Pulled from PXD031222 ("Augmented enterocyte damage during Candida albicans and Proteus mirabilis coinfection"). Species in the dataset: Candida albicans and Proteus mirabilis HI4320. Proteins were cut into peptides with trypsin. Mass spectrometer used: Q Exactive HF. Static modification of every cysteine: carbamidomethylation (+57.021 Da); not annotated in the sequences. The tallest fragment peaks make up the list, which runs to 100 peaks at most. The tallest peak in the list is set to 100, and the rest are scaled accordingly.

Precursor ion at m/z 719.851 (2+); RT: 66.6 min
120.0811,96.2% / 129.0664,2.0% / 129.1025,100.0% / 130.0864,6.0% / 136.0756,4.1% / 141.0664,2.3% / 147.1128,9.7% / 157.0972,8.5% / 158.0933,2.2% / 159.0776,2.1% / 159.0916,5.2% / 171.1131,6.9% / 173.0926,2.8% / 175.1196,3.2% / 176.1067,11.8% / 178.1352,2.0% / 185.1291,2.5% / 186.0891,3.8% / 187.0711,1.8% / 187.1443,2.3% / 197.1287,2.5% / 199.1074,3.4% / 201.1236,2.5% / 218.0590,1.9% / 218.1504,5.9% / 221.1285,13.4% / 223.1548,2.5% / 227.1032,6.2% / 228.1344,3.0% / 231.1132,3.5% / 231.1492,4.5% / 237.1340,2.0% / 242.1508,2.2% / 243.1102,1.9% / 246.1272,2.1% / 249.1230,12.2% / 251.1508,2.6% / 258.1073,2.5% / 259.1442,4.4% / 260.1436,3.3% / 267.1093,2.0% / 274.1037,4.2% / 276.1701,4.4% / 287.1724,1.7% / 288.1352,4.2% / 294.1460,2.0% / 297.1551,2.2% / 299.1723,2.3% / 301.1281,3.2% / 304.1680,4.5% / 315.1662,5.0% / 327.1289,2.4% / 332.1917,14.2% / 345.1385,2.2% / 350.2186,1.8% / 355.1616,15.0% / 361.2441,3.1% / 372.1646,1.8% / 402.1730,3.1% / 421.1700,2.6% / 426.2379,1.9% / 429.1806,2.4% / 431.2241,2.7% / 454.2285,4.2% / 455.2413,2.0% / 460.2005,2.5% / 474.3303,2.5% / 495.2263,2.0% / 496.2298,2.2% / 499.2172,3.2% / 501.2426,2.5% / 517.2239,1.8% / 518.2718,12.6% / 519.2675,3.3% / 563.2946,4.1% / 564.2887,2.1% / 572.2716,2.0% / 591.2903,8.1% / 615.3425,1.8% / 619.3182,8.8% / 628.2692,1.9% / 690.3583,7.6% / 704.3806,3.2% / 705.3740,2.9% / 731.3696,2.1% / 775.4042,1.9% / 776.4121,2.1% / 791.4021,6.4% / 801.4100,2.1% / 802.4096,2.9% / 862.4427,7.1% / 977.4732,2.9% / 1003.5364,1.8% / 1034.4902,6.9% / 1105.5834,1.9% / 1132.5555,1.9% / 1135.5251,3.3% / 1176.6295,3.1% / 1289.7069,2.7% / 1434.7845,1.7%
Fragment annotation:
y(1)+ +K	147.1128
y(2)+ +A	218.1504
y(3)+ +N	332.1917
y(4)+ +W	518.2718
y(5)+ +T	619.3182
y(6)+ +A	690.3583
y(7)+ +T	791.4021
y(8)+ +A	862.4427
y(9)+ +D	977.4732
y(10)+ +G	1034.4902
y(11)+ +T	1135.5251
b(2)+ +GV	157.0972
b(3)+ +F	304.1680
y(1)-NH3+	130.0864
y(2)-NH3+	201.1236
y(3)-NH3+	315.1662
y(4)-NH3+	501.2426
a(2)+	129.1025
a(3)+	276.1701
TG-H2O internal	141.0664
NA-CO internal	158.0933
TG internal	159.0776
AT internal	173.0926
NA internal	186.0891
DA internal	187.0711
FT-CO internal	221.1285
FT-H2O internal	231.1132
FT internal	249.1230
TGD internal	274.1037
TW internal	288.1352
WN internal	301.1281
TGDA internal	345.1385
WNA internal	372.1646
FTGD internal	421.1700
F immonium	120.0811
W immonium	159.0916
Top candidate: GVFTGDATATWNAK, probability 99%
Modified residues: none
Elemental formula: C64H95N17O21
Bonds covered: 12 of 13
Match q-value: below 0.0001
Protein: Exported protein (PMI3391, B4F292)